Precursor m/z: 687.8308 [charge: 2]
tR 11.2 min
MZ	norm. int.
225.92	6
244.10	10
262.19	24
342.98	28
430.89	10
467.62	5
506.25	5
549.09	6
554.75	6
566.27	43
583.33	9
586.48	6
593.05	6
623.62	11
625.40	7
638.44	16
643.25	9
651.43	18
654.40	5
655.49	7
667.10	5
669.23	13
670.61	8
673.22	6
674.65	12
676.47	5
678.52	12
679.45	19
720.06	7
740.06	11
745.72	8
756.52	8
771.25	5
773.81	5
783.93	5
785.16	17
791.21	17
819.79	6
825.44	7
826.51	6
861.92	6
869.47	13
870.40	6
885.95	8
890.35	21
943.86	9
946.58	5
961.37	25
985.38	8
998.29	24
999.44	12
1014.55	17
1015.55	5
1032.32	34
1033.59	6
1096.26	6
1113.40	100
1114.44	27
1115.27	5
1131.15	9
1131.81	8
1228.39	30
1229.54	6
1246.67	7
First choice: NEVAAVREEDDK - near certain
Formula: C55H91N17O24
Precursor error: +3.5 ppm
Cleavages seen: 9 of 11
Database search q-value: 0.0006
Protein match: Large ribosomal subunit protein bL17 (rplQ, A0A2T5IP66)
Protein positions: 68-79
Taxon: Trichococcus patagoniensis
Measured neutral mass: 1373.647 Da
Order not fixed by the main ion series: N1-V3
Assignments: {"262.19": "y2", "506.25": "y4", "791.21": "y6", "890.35": "y7", "961.37": "y8", "1032.32": "y9", "342.98": "b3", "740.06": "b7", "869.47": "b8", "998.29": "b9", "1113.40": "b10", "1228.39": "b11", "225.92": "b2-18", "1096.26": "b10-17", "244.10": "b2 or y2-18", "566.27": "y10(2+) or b6-18", "678.52": "parent-18(2+)", "870.40": "b8 M+1", "999.44": "b9 M+1", "1114.44": "b10 M+1", "1229.54": "b11 M+1"}

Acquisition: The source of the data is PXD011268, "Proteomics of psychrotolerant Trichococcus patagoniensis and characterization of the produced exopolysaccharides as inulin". Sample from Trichococcus patagoniensis. Recorded for this sample: strain: DSM 18806T; material: cells; treatment: growth at 30 °C; extract: French press lysate, in-gel tryptic digest; fraction: gel slice d. Proteins were digested with trypsin. Peptides were fragmented with CID and the spectra were recorded on LTQ Orbitrap. Low-resolution MS/MS; allow 0.5 m/z on fragment masses.